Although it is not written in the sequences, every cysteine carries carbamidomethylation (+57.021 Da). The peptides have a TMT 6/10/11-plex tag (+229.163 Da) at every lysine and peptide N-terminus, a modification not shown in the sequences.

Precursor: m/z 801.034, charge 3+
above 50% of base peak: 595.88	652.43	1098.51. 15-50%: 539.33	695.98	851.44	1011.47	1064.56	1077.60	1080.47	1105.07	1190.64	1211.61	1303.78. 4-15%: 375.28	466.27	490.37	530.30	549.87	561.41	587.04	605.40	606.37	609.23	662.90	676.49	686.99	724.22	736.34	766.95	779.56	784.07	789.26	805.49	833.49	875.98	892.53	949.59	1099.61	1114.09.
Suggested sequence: MTVDESGQLISCS(fo)MDDTVR
Confidence: fairly confident
Modified residues: formylation on S13
Theoretical neutral mass: 2400.0810 Da
Intensity explained: 91%
Backbone bonds with an ion: 16 of 18
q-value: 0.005
From protein: WD repeat-containing protein 1 (WDR1, O75083)
Location: 371-389
Measured neutral mass: 2400.080 Da
What each peak is:
- b(9)++, 595.88
- y(9), 1098.51
- b(10)++, 652.43
- b(11)++, 695.98
- y(8), 1011.47
- b(18)-H2O++, 1105.07
- b(8), 1077.60
- b(10), 1303.78
- y(10), 1211.61
- b(9), 1190.64
- b(17)++, 1064.56
- b(8)++, 539.33
- y(7), 851.44
- y(9)-H2O, 1080.47
- y(5), 605.40
- y(4), 490.37
- b(5), 805.49
- b(18)++, 1114.09
- b(3), 561.41
- b(6), 892.53
- b(9)-H2O++, 587.04
- y(11)++, 662.90
- b(12)-H2O++, 766.95
- y(3), 375.28
- b(4), 676.49
- b(7), 949.59
- y(9) isotope, 1099.61
- b(11)-H2O++, 686.99
- y(9)++, 549.87
- y(6), 736.34

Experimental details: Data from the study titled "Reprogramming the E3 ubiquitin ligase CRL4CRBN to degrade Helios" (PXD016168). Organism(s): Homo sapiens. Recorded for this sample: run type: fraction series; strain: Jurkat; material: cells; health: T-cell acute lymphoblastic leukemia cell line; time: 4 hours; tmt channels: vehicle (DMSO) x3, ALV1 1 µM, ALV2 1 µM; fraction: 13. The digestion used trypsin. Run on Orbitrap Fusion Lumos, fragmented with CID. MS2 resolution: low (0.5 m/z tolerance).